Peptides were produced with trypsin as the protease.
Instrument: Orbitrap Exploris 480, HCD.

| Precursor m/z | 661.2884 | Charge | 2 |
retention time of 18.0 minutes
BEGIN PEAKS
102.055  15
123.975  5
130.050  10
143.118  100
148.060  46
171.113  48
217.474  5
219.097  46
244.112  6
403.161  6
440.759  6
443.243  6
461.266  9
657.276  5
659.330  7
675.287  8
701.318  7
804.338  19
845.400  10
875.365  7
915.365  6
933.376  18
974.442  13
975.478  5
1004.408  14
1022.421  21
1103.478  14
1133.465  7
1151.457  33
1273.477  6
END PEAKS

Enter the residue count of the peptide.
A total of 12 residues.

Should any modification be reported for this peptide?
No, there is none to report.

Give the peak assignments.
148.06: y1 +E
219.10: y2 +A
1022.42: y9
1151.46: y10 +E
171.11: b2 +AV
403.16: b4 +EC
659.33: b7 +AKG
845.40: b8 +W
974.44: b9 +E
1103.48: b10 +E
130.05: y1-H2O
1004.41: y9-H2O
1133.47: y10-H2O
143.12: a2
443.24: int(AKGW)
102.06: imm(E)

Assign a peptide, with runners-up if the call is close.
* AVECAKGWEEAE (0.99)

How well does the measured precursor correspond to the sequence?
By calculation the m/z is 661.2901, which means an error of -2.5 ppm.

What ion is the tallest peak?
Peak at m/z 143.118, assigned a2: the first 2 residues (AV), charge 1+, minus CO.